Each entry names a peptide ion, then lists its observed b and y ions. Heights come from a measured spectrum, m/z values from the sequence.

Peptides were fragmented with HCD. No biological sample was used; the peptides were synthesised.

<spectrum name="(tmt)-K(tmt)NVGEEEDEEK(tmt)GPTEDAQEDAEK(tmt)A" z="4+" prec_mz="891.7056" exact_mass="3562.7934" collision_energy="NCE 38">
<peak_mz>294.218 351.239 400.773 429.284 447.313 493.805 558.327 576.355 587.428 622.848 647.393 659.024 678.032 680.361 710.383 744.065 744.883 762.419 787.079 800.539 809.404 825.422 849.101 891.462 934.801 973.143 974.007 988.033 1016.544 1019.521 1038.528 1090.558 1103.050 1160.563 1180.115 1205.585 1237.629 1273.147 1334.627 1359.716 1589.749</peak_mz>
<relInt>80 250 190 120 529 300 330 330 110 160 649 150 220 549 50 110 170 440 160 50 190 879 220 999 60 100 100 140 80 130 50 240 70 100 40 130 120 50 30 60 50</relInt>
<label>"b1(2+)" "b2(2+)" "b3(2+)" "b4(2+)" "y2" "b5(2+)" "b6(2+)" "y3" "b1" "b7(2+)" "y4" "b11(3+)" "b12(3+)" "b8(2+)" "b13(3+)" "b14(3+)" "b9(2+)" "y5" "b15(3+)" "b3" "b10(2+)" "b16(3+)" "b17(3+)" "y6" "b19(3+)" "b20(3+)" "y14(2+)" "b11(2+)" "b12(2+)" "y7" "y15(2+)" "y8" "y16(2+)" "y17(2+)" "b15(2+)" "y9" "b16(2+)" "b17(2+)" "y10" "b8" "y13"</label>
</spectrum>

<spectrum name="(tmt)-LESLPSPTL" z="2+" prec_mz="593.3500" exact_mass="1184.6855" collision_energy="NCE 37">
<peak_mz>132.102 233.150 330.202 343.254 417.234 472.297 514.287 559.329 672.413 769.466 856.498</peak_mz>
<relInt>20 180 460 110 40 200 40 639 999 120 500</relInt>
<label>"y1" "y2" "y3" "b1" "y4" "b2" "y5" "b3" "b4" "b5" "b6"</label>
</spectrum>

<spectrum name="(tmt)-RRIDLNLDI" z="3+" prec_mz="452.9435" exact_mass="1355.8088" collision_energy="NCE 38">
<peak_mz>132.102 247.129 271.690 328.232 385.745 442.287 499.309 555.851 613.364 997.610</peak_mz>
<relInt>180 90 40 40 490 70 999 110 380 30</relInt>
<label>"y1" "y2" "b2(2+)" "b3(2+)" "b4(2+)" "b5(2+)" "b6(2+)" "b7(2+)" "b8(2+)" "b6"</label>
</spectrum>

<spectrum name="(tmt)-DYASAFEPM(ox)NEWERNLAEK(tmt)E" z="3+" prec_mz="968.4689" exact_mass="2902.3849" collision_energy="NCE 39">
<peak_mz>148.060 345.197 505.318 508.260 544.817 579.298 609.338 634.361 666.330 702.378 705.398 737.367 766.899 818.482 823.920 884.435 932.525 1013.478 1110.531</peak_mz>
<relInt>20 999 250 380 100 330 20 130 410 110 180 450 10 70 30 260 90 370 20</relInt>
<label>"y1" "b1" "y2" "b2" "y7(2+)" "b3" "y8(2+)" "y3" "b4" "y9(2+)" "y4" "b5" "y10(2+)" "y5" "y11(2+)" "b6" "y6" "b7" "b8"</label>
</spectrum>

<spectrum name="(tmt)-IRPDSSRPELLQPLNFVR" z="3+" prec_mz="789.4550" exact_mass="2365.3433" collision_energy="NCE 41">
<peak_mz>175.119 250.181 274.187 343.254 356.221 373.221 421.256 499.355 521.304 535.299 634.351 648.383 690.893 711.435 741.433 745.436 747.435 798.467 811.465 828.465 859.991 873.494 885.499 916.533 934.505 973.555 986.578 1096.623 1099.662 1228.705 1325.758</peak_mz>
<relInt>999 20 70 340 230 100 70 150 120 110 160 60 60 390 40 460 200 80 350 290 50 200 90 90 120 210 230 90 150 40 310</relInt>
<label>"y1" "b2(2+)" "y2" "b1" "b4(2+)" "y6(2+)" "y3" "b2" "b7(2+)" "y4" "b9(2+)" "y5" "b10(2+)" "b4" "y12(2+)" "y6" "b11(2+)" "b5" "b12(2+)" "y14(2+)" "b13(2+)" "y7" "b6" "b14(2+)" "y16(2+)" "b15(2+)" "y8" "b17(2+)" "y9" "y10" "y11"</label>
</spectrum>

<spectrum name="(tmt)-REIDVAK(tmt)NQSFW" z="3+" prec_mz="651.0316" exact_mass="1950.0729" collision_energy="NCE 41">
<peak_mz>193.639 205.097 258.161 314.703 352.166 372.216 386.271 421.750 457.269 515.314 628.398 635.898 692.919 743.425 756.949 800.465 842.493 913.530 1038.557 1109.594 1208.662</peak_mz>
<relInt>60 310 130 30 110 999 110 90 90 80 60 200 370 669 250 130 140 140 40 30 40</relInt>
<label>"b1(2+)" "y1" "b2(2+)" "b3(2+)" "y2" "b4(2+)" "b1" "b5(2+)" "b6(2+)" "b2" "b3" "b7(2+)" "b8(2+)" "b4" "b9(2+)" "b10(2+)" "b5" "b6" "y6" "y7" "y8"</label>
</spectrum>

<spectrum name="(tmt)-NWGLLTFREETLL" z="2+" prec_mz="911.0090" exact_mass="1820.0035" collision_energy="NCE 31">
<peak_mz>245.186 344.213 530.292 587.314 609.353 673.875 700.398 738.396 788.920 813.482 845.462 914.530 1008.536 1291.726 1477.805</peak_mz>
<relInt>150 473 215 140 290 129 247 537 612 344 999 226 161 301 247</relInt>
<label>"y2" "b1" "b2" "b3" "b8(2+)" "b9(2+)" "b4" "b10(2+)" "b11(2+)" "b5" "b12(2+)" "b6" "y8" "y11" "y12"</label>
</spectrum>

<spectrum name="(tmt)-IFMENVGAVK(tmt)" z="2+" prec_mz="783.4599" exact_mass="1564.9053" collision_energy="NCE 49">
<peak_mz>343.254 376.276 475.344 490.323 546.381 603.403 621.363 702.471 750.406 816.514 864.449 963.517 1020.539 1091.576</peak_mz>
<relInt>999 480 150 579 70 160 210 40 230 20 170 30 40 10</relInt>
<label>"b1" "y1" "y2" "b2" "y3" "y4" "b3" "y5" "b4" "y6" "b5" "b6" "b7" "b8"</label>
</spectrum>

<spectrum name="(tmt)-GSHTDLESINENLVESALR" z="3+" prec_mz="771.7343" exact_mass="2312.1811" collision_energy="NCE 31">
<peak_mz>175.119 256.145 288.203 306.669 359.240 364.182 374.224 420.724 446.272 485.246 511.283 528.762 575.315 585.304 612.330 642.325 674.383 706.846 727.357 763.868 787.467 820.410 840.441 901.510 969.484 970.490 1030.553 1056.516 1144.596 1169.600 1257.680 1283.643 1344.712 1473.754 1586.838</peak_mz>
<relInt>90 50 30 80 40 999 30 400 180 649 120 649 280 40 60 120 380 170 210 100 170 80 90 280 150 60 190 80 450 50 70 10 130 40 10</relInt>
<label>"y1" "b3(2+)" "y2" "b4(2+)" "y3" "b5(2+)" "b2" "b6(2+)" "y4" "b7(2+)" "b3" "b8(2+)" "y5" "b9(2+)" "b4" "b10(2+)" "y6" "b11(2+)" "b5" "b12(2+)" "y7" "b13(2+)" "b6" "y8" "b7" "y17(2+)" "y9" "b8" "y10" "b9" "y11" "b10" "y12" "y13" "y14"</label>
</spectrum>